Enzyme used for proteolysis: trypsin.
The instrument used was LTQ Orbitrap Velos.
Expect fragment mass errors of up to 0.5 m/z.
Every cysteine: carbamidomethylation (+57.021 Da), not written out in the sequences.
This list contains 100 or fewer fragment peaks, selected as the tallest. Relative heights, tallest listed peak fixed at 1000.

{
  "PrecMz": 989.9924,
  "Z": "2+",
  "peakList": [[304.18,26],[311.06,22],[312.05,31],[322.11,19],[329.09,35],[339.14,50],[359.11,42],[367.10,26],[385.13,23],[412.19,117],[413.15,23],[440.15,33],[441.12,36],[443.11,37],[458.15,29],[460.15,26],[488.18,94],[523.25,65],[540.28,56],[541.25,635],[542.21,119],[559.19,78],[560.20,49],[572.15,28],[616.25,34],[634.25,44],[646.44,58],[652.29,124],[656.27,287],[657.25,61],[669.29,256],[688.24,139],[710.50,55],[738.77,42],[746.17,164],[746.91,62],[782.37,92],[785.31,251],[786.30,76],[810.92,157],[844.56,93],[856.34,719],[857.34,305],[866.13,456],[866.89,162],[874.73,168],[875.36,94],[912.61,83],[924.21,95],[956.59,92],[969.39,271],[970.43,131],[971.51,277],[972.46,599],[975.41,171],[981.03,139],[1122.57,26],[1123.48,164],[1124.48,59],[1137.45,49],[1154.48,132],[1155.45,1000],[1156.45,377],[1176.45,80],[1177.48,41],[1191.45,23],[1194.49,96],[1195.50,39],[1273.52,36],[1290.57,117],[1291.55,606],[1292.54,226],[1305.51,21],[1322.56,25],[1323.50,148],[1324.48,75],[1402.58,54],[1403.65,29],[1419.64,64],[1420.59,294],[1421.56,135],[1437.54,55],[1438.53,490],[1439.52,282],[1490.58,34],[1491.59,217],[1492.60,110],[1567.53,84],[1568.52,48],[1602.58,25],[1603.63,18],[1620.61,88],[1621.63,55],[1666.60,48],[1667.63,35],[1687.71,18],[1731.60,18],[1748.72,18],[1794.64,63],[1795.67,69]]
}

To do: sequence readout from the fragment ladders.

Given a precursor m/z of 989.9924 and a charge of 2+, the neutral mass equals 1977.970 Da.

The y series is read from the C-terminus and starts from water plus a proton (19.018):
y 412.19: +393.17 = unidentified residues
y 541.25: +129.06 = E
y 656.27: +115.02 = D
y 785.31: +129.04 = E
y 856.34: +71.03 = A
y 1155.45: +299.11 = possibly L/I + W
y 1291.55: +136.10 = unidentified residues
y 1420.59: +129.04 = E
y 1491.59: +71.00 = A
y 1620.61: +129.02 = E
y 1748.72: +128.11 = K/Q
Difference between MH+ and the last y ion: 230.26 = possibly D + D, or E + T, or M + V

b series, read from the N-terminus, beginning at a proton (1.007):
b 359.11: +358.10 = unidentified residues
b 488.18: +129.07 = E
b 559.19: +71.01 = A
b 688.24: +129.05 = E
b 1123.48: +435.24 = unidentified residues
b 1194.49: +71.01 = A
b 1323.50: +129.01 = E
b 1438.53: +115.03 = D
b 1567.53: +129.00 = E
b 1666.60: +99.07 = V
b 1794.64: +128.04 = K/Q
What is left from the last b ion to MH+ less water: 166.33 = unidentified residues

Partial sequence: <gap 230.26>(K/Q)EAE<gap 136.10><gap 299.11>AEDEV(K/Q)<gap 166.33>.

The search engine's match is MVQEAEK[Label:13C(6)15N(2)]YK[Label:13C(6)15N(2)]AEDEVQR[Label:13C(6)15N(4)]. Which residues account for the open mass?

Gap 230.26 -> MV (230.109)
Gap 136.10 -> K[Label:13C(6)15N(2)] (136.109)
Gap 299.11 -> YK[Label:13C(6)15N(2)] (299.172)
Gap 166.33 -> R[Label:13C(6)15N(4)] (166.109)
The whole peptide comes to 1977.968 Da, against 1977.970 measured.

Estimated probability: 99%
Fragment ions: 359.11 b3+, 412.19 y3+, 413.15 y3+ isotope, 460.15 a4+, 488.18 b4+, 523.25 y4-H2O+, 541.25 y4+, 559.19 b5+, 646.44 y10++, 656.27 y5+, 657.25 y5+ isotope, 688.24 b6+, 746.17 y12++, 785.31 y6+, 786.30 y6+ isotope, 810.92 y13++, 856.34 y7+, 857.34 y7+ isotope, 874.73 y14++, 969.39 b8-H2O+, 970.43 b8-H2O+ isotope, 975.41 y8-NH3+, 981.03 prec-H2O++, 1123.48 b9+, 1124.48 b9+ isotope, 1137.45 y9-H2O+, 1155.45 y9+, 1156.45 y9+ isotope, 1176.45 b10-H2O+, 1194.49 b10+, 1195.50 b10+ isotope, 1273.52 y10-H2O+, 1291.55 y10+, 1292.54 y10+ isotope, 1305.51 b11-H2O+, 1323.50 b11+, 1324.48 b11+ isotope, 1402.58 y11-H2O+, 1420.59 y11+, 1438.53 b12+, 1439.52 b12+ isotope, 1491.59 y12+, 1492.60 y12+ isotope, 1567.53 b13+, 1568.52 b13+ isotope, 1602.58 y13-H2O+, 1620.61 y13+, 1621.63 y13+ isotope, 1666.60 b14+, 1667.63 b14+ isotope, 1748.72 y14+, 1794.64 b15+, 1795.67 b15+ isotope